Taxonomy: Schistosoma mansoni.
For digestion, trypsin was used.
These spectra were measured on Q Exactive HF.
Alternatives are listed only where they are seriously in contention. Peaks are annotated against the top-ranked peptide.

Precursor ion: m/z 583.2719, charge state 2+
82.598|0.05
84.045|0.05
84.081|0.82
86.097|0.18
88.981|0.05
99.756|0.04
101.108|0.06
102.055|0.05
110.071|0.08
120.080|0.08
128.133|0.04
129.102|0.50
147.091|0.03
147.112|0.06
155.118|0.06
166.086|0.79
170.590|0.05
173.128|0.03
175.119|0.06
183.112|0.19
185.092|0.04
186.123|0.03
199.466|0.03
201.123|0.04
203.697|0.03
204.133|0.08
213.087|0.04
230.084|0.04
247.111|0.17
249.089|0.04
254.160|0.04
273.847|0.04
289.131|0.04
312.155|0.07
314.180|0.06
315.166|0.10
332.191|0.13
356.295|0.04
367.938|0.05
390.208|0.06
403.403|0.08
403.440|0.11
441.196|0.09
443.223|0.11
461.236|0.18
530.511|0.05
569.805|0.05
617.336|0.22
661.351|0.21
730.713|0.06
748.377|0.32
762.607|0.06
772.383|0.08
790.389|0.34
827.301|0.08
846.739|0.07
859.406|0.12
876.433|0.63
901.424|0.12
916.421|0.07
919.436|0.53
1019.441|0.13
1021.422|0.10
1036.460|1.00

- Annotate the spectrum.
  y1 +K at 147.112; y2 +G at 204.133; y3 +Q at 332.191; y4 +E at 461.236; y6 +SI at 661.351; y7 +E at 790.389; y8 +E at 919.436; b2 +VM[Oxidation] at 247.111; b9 at 1019.441; y1-H2O at 129.102; y2-H2O at 186.123; y3-H2O at 314.180; y3-NH3 at 315.166; y4-H2O at 443.223; y7-H2O at 772.383; y8-H2O at 901.424; b2-CH4SO at 183.112; b3-CH4SO at 312.155; b4-CH4SO at 441.196; Imm-E-H2O at 84.045; Imm-K-NH3 at 84.081; Imm-L/I at 86.097; Imm-K at 101.108; Imm-E at 102.055

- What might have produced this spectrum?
  VM[Oxidation]EESIEQGK (confident)

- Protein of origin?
  Putative universal stress protein (G4VIW9), residues 69 to 78.

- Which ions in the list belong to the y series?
  y1, y2, y3, y4, y6, y7 and y8.

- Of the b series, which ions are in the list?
  b2 and b9.

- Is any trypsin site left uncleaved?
  Zero.